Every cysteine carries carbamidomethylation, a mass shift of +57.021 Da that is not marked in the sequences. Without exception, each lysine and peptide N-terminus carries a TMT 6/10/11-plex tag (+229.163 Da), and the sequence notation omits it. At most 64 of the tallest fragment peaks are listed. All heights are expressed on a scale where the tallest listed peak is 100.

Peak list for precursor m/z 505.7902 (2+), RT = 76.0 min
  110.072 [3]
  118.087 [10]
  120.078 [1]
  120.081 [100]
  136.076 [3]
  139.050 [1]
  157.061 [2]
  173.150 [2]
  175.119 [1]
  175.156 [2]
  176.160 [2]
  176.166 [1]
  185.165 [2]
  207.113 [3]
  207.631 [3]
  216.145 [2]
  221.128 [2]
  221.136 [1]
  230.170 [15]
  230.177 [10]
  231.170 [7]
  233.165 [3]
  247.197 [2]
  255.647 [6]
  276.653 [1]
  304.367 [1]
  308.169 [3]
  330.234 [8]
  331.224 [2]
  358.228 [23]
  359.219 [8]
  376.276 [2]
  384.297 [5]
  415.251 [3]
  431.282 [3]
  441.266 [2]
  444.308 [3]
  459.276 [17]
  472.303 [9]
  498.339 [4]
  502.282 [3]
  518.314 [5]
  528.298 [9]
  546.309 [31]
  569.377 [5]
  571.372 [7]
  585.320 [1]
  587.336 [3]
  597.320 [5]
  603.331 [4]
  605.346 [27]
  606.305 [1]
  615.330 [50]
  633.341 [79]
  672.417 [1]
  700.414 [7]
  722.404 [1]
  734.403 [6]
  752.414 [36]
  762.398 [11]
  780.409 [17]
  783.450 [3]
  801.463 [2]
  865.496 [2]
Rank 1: QTSSFLV (0.99)
Elemental formula: C43[13C]4H76N9[15N]O14
Precursor error: +1.1 ppm
Bonds covered: 6 of 6
Protein: Junctional adhesion molecule A (F11R, Q9Y624)
Protein positions: 293-299
Organism: Homo sapiens
Measured neutral mass: 1009.566 Da
Annotated peaks: 118.087 -> y1+, 231.170 -> y2+, 358.228 -> b1+, 459.276 -> b2+, 546.309 -> b3+, 633.341 -> b4+, 780.409 -> b5+, 441.266 -> b2-H2O+, 528.298 -> b3-H2O+, 615.330 -> b4-H2O+, 762.398 -> b5-H2O+, 330.234 -> a1+, 431.282 -> a2+, 518.314 -> a3+, 605.346 -> a4+, 752.414 -> a5+, 120.081 -> imm F, 230.170 -> tag ion

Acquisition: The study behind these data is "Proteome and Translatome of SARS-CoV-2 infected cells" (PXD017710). Species: Homo sapiens. Experimental condition: run type: fraction series; material: cells; fraction: 4. The enzyme used for digestion was trypsin. Setup: Q Exactive HF, HCD.